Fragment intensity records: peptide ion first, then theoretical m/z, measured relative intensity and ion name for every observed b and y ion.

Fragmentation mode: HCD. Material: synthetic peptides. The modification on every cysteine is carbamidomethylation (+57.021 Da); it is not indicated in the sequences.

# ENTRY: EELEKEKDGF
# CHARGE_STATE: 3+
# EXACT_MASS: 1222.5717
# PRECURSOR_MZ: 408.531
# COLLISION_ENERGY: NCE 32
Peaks
166.086(1000) y1
723.367(195) y6
595.272(183) y5
466.230(169) y4
483.251(151) y8^2
223.108(146) y2
362.187(108) y6^2
426.709(72) y7^2
852.410(60) y7
$$$$

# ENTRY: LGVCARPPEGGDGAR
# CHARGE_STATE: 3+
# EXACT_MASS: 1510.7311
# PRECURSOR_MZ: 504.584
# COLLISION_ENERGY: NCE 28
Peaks
621.786(1000) y12^2
699.831(819) y14^2
541.771(293) y11^2
671.320(227) y13^2
303.178(91) y3
171.113(74) b2
506.252(60) y10^2
532.247(43) y6
855.396(43) y9
428.201(40) y9^2
270.181(29) b3
758.343(17) y8
657.350(16) b6
490.753(8) b9^2
430.212(8) b4
661.290(6) y7
329.179(3) b6^2
379.675(3) y8^2
475.226(3) y5
377.705(3) b7^2
331.149(2) y7^2
426.231(2) b8^2
266.627(2) y6^2
$$$$

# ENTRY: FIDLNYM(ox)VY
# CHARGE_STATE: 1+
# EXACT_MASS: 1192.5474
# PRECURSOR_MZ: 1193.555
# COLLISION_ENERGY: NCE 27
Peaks
766.377(1000) b6
376.187(760) b3
913.412(679) b7
603.314(529) b5
428.185(505) y3
591.248(385) y4
1012.481(341) b8
489.271(224) b4
261.160(188) b2
705.291(150) y5
818.375(96) y6
281.150(38) y2
182.081(26) y1
$$$$

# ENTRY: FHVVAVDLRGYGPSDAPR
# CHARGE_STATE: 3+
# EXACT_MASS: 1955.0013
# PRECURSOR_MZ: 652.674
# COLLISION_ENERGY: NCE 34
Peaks
594.810(1000) y11^2
836.444(971) y16^2
285.135(855) b2
786.910(746) y15^2
343.209(404) y3
384.203(385) b3
175.119(346) y1
737.376(263) y14^2
919.427(109) y9
699.342(60) y7
272.172(55) y2
554.309(52) b5
538.268(49) y10^2
701.857(48) y13^2
$$$$

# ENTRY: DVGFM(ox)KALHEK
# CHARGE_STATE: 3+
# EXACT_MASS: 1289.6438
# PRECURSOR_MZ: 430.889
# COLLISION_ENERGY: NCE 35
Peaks
538.781(1000) y9^2
597.336(641) y5
147.113(610) y1
413.214(577) y3
725.430(513) y6
436.737(374) y7^2
215.103(349) b2
526.298(330) y4
276.155(295) y2
510.271(230) y8^2
872.466(156) y7
299.171(82) y5^2
363.219(64) y6^2
272.124(57) b3
$$$$

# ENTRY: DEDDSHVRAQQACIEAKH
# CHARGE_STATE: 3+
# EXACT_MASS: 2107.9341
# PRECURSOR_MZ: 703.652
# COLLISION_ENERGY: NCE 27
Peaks
156.077(1000) y1
977.440(483) b17^2
877.874(339) b15^2
913.392(317) b16^2
932.940(210) y16^2
676.795(174) b12^2
641.276(165) b11^2
756.810(148) b13^2
705.867(131) y12^2
656.333(129) y11^2
245.077(113) b2
813.352(102) b14^2
577.247(97) b10^2
817.913(96) y14^2
774.397(88) y13^2
875.426(82) y15^2
798.290(70) b7
828.403(60) y7
355.209(51) y3
699.222(51) b6
477.699(45) b8^2
475.131(44) b4
284.172(42) y2
360.104(41) b3
956.462(35) y8
1153.487(26) b10
562.163(26) b5
578.282(25) y10^2
597.336(23) y5
1281.545(21) b11
$$$$

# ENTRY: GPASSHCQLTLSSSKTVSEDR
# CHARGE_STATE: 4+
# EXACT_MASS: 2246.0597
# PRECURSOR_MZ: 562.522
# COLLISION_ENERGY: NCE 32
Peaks
698.336(1000) y19^3
706.337(988) y6
548.267(779) b16^3
548.267(779) y10^2
605.289(564) y5
155.081(503) b2
655.333(498) y12^2
674.657(485) y18^3
506.221(480) y4
604.810(403) y11^2
707.325(304) b14^2
855.920(259) y15^2
290.146(250) y2
175.119(243) y1
616.635(240) y16^3
645.646(214) y17^3
1095.526(213) y20^2
1095.528(213) y10
711.875(205) y13^2
504.751(169) y9^2
834.432(154) y7
921.464(138) y8
1008.496(129) y9
226.119(127) b3
417.719(120) y7^2
825.331(111) b8
775.905(91) y14^2
413.169(90) b8^2
938.415(82) b9
461.235(78) y8^2
520.235(73) b10^2
924.449(57) y16^2
469.711(49) b9^2
419.188(47) y3
1208.612(42) y11
1309.659(36) y12
1039.463(36) b10
967.965(32) y17^2
570.949(26) y15^3
313.151(23) b4
537.242(21) b6
349.140(17) b7^2
730.687(16) y20^3
$$$$

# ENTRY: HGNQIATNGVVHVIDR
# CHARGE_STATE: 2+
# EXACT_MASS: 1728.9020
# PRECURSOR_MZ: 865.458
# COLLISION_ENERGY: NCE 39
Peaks
175.119(1000) y1
195.088(370) b2
1180.643(335) y11
437.189(286) b4
309.131(172) b3
639.357(138) y5
894.516(128) y8
1109.606(124) y10
1293.727(114) y12
738.426(110) y6
403.230(97) y3
778.402(95) b15^2
1008.559(94) y9
1091.559(79) b11
502.298(69) y4
550.273(68) b5
1592.850(61) y15
290.146(61) y2
1421.786(47) y13
1535.829(41) y14
992.491(36) b10
621.310(36) b6
$$$$

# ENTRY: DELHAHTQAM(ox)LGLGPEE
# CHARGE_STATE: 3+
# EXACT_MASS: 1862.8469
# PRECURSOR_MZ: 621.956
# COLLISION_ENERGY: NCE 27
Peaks
660.804(1000) b12^2
745.856(635) b14^2
148.060(531) y1
575.751(363) b10^2
374.156(272) y3
717.346(205) b13^2
632.293(196) b11^2
431.177(151) y4
502.233(102) b9^2
858.904(83) b16^2
714.367(52) y7
245.077(50) b2
1003.459(44) b9
277.103(30) y2
466.715(29) b8^2
1150.495(25) b10
544.261(22) y5
495.220(20) b4
932.422(18) b8
932.439(18) y9
1320.600(18) b12
566.257(16) b5
$$$$

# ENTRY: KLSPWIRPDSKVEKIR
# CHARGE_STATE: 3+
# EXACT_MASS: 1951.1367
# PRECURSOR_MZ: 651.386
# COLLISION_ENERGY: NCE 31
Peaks
855.986(1000) y14^2
812.470(556) y13^2
912.528(418) y15^2
242.186(82) b2
859.536(71) y7
329.218(71) b3
175.119(58) y1
763.944(51) y12^2
430.272(40) y7^2
547.311(39) b9^2
670.904(30) y11^2
416.298(29) y3
1071.616(28) y9
644.409(19) y5
614.362(18) y10^2
441.271(12) b7^2
545.341(11) y4
536.311(8) y9^2
768.930(8) b13^2
288.203(7) y2
$$$$

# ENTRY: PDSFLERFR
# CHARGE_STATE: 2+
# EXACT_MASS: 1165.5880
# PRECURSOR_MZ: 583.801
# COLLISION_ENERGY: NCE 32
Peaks
477.761(1000) y7^2
175.119(81) y1
213.087(68) b2
300.119(54) b3
535.275(54) y8^2
322.187(32) y2
845.415(25) b7
954.516(21) y7
447.187(21) b4
434.245(21) y6^2
992.484(19) b8
607.331(19) y4
720.415(17) y5
1069.542(17) y8
689.314(12) b6
867.484(8) y6
560.271(8) b5
360.711(8) y5^2
304.169(4) y4^2
$$$$

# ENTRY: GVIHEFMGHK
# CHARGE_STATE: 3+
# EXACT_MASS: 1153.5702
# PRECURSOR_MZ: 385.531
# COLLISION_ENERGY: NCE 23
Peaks
499.747(1000) y8^2
443.205(321) y7^2
748.345(157) y6
157.097(138) b2
341.193(79) y3
472.234(59) y4
619.302(44) y5
683.351(41) b6
147.113(38) y1
549.282(11) y9^2
536.283(11) b5
885.404(8) y7
436.210(8) b8^2
310.155(8) y5^2
$$$$

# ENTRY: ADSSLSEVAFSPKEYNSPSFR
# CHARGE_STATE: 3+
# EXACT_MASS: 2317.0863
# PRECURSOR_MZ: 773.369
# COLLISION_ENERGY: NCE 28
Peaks
922.944(1000) y16^2
765.373(399) y13^2
979.486(322) y17^2
814.907(317) y14^2
879.428(270) y15^2
187.071(262) b2
1066.518(255) y19^2
1224.601(252) y10
612.804(247) y10^2
656.320(240) y11^2
1023.002(204) y18^2
870.410(162) y7
729.854(150) y12^2
1311.633(144) y11
999.453(113) y8
506.272(100) y4
274.103(92) b3
707.347(73) y6
1529.738(62) y13
1458.701(60) y12
593.304(58) y5
564.278(48) y9^2
361.135(47) b4
474.219(47) b5
1124.032(43) y20^2
175.119(42) y1
806.380(27) b15^2
1127.548(26) y9
789.362(18) b8
561.251(13) b6
660.328(10) b13^2
860.400(8) b9
409.219(8) y3
1094.500(7) b11
1628.807(6) y14
253.640(6) y4^2
$$$$

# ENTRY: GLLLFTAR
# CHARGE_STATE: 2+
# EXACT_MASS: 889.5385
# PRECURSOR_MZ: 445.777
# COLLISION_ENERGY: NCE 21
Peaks
494.272(1000) y4
607.356(794) y5
284.197(554) b3
720.440(443) y6
171.113(224) b2
360.724(175) y6^2
347.204(167) y3
397.281(98) b4
246.156(28) y2
304.182(25) y5^2
544.349(21) b5
175.119(16) y1
247.640(8) y4^2
417.266(4) y7^2
$$$$